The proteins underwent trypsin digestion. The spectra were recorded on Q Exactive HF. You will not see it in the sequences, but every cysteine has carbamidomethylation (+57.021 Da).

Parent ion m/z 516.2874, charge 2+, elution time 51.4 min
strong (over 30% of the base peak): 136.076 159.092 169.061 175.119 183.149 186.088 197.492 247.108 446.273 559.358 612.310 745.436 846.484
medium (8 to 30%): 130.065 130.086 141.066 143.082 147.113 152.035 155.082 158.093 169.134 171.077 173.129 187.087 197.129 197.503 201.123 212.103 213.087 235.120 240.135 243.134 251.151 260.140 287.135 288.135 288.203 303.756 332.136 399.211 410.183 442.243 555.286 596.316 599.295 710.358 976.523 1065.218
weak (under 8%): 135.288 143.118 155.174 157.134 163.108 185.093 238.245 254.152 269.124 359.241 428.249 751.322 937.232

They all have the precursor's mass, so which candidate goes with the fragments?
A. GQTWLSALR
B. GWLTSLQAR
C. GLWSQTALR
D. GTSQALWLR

The answer is A. Tally of matched b and y ions: 9 for A, 1 for B, 3 for C and 2 for D.

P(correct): 0.99
Matched peaks:
- y1, 175.12
- y2, 288.20
- y3, 359.24
- y4, 446.27
- y5, 559.36
- y6, 745.44
- y7, 846.48
- b2, 186.09
- b3, 287.14
- b2-NH3, 169.06
- b3-H2O, 269.12
- a2, 158.09
- internal LS-CO, 173.13
- internal LS, 201.12
- internal TW-CO, 260.14
- internal TW, 288.14
- W immonium, 159.09